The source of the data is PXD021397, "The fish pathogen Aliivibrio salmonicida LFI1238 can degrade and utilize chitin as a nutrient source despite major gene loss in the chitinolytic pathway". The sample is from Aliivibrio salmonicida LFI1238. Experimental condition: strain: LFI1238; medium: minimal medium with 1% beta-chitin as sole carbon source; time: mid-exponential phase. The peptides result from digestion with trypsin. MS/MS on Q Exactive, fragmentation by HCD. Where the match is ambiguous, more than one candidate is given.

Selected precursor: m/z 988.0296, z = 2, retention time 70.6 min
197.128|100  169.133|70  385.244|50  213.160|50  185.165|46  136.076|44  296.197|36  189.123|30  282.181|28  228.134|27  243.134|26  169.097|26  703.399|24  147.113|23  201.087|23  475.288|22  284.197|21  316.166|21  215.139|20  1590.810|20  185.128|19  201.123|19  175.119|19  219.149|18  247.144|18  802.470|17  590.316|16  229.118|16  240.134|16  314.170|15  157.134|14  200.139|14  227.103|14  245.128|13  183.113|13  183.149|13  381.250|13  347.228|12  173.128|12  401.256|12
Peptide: VLAESMAEFLEKLEPVVA - 60% / something else - 40%
Measured neutral mass: 1974.045 Da
Fragment annotation: 385.24 is y4, 213.16 is b2, 185.17 is a2, 296.20 is int PVV, 189.12 is y2, 284.20 is b3, 1590.81 is b14, 314.17 is int LAE